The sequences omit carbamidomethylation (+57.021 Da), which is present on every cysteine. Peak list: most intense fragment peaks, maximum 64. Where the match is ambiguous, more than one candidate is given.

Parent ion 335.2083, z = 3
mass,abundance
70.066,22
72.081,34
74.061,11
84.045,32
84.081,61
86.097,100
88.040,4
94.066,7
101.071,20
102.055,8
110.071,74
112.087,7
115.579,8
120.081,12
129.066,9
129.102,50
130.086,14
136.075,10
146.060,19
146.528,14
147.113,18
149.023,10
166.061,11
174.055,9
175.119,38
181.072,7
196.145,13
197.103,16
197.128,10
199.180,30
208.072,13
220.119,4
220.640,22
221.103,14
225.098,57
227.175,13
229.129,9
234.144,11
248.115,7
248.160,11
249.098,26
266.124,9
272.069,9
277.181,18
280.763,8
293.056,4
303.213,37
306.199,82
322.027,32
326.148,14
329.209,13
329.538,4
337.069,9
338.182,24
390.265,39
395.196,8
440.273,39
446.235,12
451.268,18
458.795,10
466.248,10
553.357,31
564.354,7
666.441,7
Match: SHLIIHKR, 90%
Modifications: none
Molecular formula: C45H78N16O10
Theoretical neutral mass: 1002.6087 Da
Matched intensity: 57%
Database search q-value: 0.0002
From protein: Zinc finger protein 300 (ZNF300, Q96RE9)
Protein positions: 422-429
Protein's organism: Homo sapiens
Precursor neutral mass: 1002.603 Da
Order not fixed by the main ion series: none
What each peak is:
- 84.08: imm(K-NH3)
- 86.10: imm(L/I)
- 110.07: imm(H)
- 112.09: imm(R-NH3)
- 175.12: y1
- 197.10: a2
- 199.18: int. LI-CO
- 220.64: y3 2+
- 225.10: b2
- 227.18: int. LI
- 277.18: y4 2+
- 303.21: y2
- 306.20: y7 3+
- 329.21: precursor-H2O 3+
- 329.54: precursor-NH3 3+
- 338.18: b3
- 390.27: y6 2+
- 440.27: y3
- 451.27: b4
- 458.80: y7 2+
- 553.36: y4
- 564.35: b5
- 666.44: y5

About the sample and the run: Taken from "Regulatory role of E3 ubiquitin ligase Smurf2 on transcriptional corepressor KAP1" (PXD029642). The sample was sourced from Homo sapiens. Conditions of this sample: strain: HEK293T; material: cells; genotype: FLAG-KAP1 overexpression. Peptides were produced with trypsin as the protease. Data were collected with HCD fragmentation on Q Exactive.